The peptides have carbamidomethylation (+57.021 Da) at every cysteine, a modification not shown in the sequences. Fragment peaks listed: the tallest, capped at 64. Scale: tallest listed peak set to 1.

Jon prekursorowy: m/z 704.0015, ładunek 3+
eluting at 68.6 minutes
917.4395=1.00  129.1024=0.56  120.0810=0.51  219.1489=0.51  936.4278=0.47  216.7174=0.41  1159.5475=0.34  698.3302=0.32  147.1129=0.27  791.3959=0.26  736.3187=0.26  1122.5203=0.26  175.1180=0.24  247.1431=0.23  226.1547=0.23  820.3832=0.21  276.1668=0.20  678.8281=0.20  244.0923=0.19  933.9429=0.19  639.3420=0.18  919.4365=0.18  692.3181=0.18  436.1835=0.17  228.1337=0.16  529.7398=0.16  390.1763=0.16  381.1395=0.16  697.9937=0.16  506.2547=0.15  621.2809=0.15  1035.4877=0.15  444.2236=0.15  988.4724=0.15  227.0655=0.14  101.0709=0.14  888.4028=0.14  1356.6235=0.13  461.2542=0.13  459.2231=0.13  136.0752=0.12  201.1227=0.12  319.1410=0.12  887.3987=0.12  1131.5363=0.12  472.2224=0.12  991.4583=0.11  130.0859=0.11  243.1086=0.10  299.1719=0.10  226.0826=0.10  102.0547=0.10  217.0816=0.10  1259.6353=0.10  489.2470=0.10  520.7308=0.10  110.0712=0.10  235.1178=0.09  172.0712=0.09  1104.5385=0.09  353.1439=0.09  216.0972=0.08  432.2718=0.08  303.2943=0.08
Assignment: QDGPMPKPHSVSLN[Deamidated]DTETR [secure, 99%]
Calculated mass: 2108.9797 Da
Precursor error: +1.4 ppm
Intensity explained: 38%
Bond coverage: 12 of 18
Source protein: Vesicle-associated membrane protein-associated protein A (VAPA, Q9P0L0)
Residues: 155-173
Taxon: Homo sapiens
Precursor neutral mass: 2108.983 Da
Interpreted peaks: y1 at 175.1180 | y2 at 276.1668 | y4 at 506.2547 | y5 at 621.2809 | y6 at 736.3187 | y8 at 936.4278 | y9 at 1035.4877 | y10 at 1122.5203 | y12 at 1356.6235 | y12^2 at 678.8281 | y14^2 at 791.3959 | y17^2 at 933.9429 | y18^2 at 991.4583 | b2 at 244.0923 | b9 at 988.4724 | y10-18 at 1104.5385 | b2-18 at 226.0826 | b2-17 at 227.0655 | b4-17 at 381.1395 | b10-17^2 at 529.7398 | a1 at 101.0709 | a2 at 216.0972 | parent-18^3 at 697.9937 | parent-17^3 at 698.3302 | Imm-E at 102.0547 | Imm-H at 110.0712

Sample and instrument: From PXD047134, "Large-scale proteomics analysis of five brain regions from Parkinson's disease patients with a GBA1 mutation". The sample under study is from Homo sapiens. Sample conditions: material: brain tissue; clinical group: idiopathic Parkinson's disease. The protease here was trypsin. Tandem mass spectra were obtained on Q Exactive HF by means of HCD fragmentation.